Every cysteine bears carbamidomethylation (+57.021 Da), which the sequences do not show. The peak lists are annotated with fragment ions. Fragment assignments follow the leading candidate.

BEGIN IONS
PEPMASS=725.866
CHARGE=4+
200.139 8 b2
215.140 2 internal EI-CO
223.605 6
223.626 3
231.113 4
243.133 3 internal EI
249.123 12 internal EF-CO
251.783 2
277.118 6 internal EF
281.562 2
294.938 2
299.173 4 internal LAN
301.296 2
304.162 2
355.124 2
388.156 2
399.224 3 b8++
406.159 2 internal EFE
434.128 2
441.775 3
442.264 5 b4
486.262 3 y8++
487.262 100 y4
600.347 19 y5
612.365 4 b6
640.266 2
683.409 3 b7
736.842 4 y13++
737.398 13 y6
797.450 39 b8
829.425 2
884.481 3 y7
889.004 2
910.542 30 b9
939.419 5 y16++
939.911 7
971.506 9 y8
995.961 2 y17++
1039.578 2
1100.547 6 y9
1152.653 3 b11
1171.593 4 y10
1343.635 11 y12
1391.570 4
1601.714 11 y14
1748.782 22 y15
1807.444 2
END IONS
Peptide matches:
1. AKEIGLANIIEFEEGDAESFHLPSQR, 99%
Mods: none | Cleavages seen: 18 of 25 | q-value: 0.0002 | Source protein: Putative methyltransferase type 11 (NVIE_027650, A0A060HUD7) | Location: 18-43 | Organism: Nitrososphaera viennensis | Measured neutral mass: 2899.435 Da

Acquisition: Organism of origin: Nitrososphaera viennensis EN76. The sample: strain: EN76; material: cells; treatment: copper limitation (TETA chelator); time: 13 days; extract: TRIzol protein extract. Digestion was done with trypsin. The mass spectrometer used for acquisition was Q Exactive Plus. Charge deconvolution was applied to those fragments whose charge was readable.